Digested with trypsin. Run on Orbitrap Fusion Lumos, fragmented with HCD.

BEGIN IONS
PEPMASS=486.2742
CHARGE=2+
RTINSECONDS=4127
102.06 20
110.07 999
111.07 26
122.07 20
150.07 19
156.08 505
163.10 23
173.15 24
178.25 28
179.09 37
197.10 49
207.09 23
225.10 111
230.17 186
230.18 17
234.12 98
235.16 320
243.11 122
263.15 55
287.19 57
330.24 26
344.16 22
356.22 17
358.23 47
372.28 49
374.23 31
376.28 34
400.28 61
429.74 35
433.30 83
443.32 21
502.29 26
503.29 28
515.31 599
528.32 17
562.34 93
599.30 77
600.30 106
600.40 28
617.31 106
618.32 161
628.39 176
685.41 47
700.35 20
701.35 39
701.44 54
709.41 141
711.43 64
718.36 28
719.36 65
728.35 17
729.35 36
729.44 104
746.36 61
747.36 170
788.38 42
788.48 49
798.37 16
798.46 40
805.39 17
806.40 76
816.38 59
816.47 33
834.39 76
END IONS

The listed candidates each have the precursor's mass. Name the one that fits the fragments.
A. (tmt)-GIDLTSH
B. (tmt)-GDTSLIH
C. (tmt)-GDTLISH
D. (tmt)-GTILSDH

Choice A, (tmt)-GIDLTSH.

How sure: 98%
Peak annotations: 110.07 (immonium H), 156.08 (y1), 225.10 (y2-H2O), 230.17 (whole tag), 243.11 (y2), 287.19 (b1), 344.16 (y3), 372.28 (a2), 400.28 (b2), 515.31 (b3), 600.40 (a4), 628.39 (b4), 701.44 (a5), 711.43 (b5-H2O), 729.44 (b5), 788.48 (a6), 798.46 (b6-H2O), 816.47 (b6)